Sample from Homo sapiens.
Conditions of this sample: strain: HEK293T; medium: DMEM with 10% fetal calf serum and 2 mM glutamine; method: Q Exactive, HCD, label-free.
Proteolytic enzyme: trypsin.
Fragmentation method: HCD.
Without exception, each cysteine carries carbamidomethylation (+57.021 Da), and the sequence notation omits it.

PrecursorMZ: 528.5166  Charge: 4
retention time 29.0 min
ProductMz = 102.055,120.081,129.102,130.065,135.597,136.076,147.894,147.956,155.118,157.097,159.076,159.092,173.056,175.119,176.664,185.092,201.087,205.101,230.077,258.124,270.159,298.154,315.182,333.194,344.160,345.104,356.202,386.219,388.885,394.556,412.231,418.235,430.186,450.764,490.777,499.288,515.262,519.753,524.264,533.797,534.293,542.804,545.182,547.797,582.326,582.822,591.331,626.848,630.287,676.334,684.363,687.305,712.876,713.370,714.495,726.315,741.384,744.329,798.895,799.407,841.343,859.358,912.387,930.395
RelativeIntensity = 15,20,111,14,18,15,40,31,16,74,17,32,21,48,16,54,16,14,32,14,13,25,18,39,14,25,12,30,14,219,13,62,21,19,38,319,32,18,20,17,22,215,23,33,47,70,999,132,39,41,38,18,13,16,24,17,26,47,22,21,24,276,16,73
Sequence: KWAEDGGDAPSPSKRPWAR
Estimated confidence: 99%
From protein: Prolyl hydroxylase EGLN2 (EGLN2, Q96KS0); Measured neutral mass: 2110.037 Da
Peaks accounted for:
y1 175.119
y7++ 450.764
y8++ 499.288
y8+++ 333.194
y9++ 542.804
y10++ 591.331
y10+++ 394.556
y11++ 626.848
y11+++ 418.235
y12++ 684.363
y13++ 712.876
y14++ 741.384
y15++ 798.895
b2 315.182
b3 386.219
b4 515.262
b5 630.287
b6 687.305
b6++ 344.160
b7 744.329
b8 859.358
b8++ 430.186
b9 930.395
y8-NH3++ 490.777
y9-H2O++ 533.797
y9-NH3++ 534.293
y10-H2O++ 582.326
y10-NH3++ 582.822
b2-NH3 298.154
b7-H2O 726.315
b8-H2O 841.343
b9-H2O 912.387
precursor-NH3++++ 524.264
internal-PS-CO 157.097
internal-DG 173.056
internal-PS 185.092
internal-AE 201.087
internal-DGG 230.077
internal-WA 258.124
internal-DGGD 345.104
Imm-E 102.055
Imm-W 159.092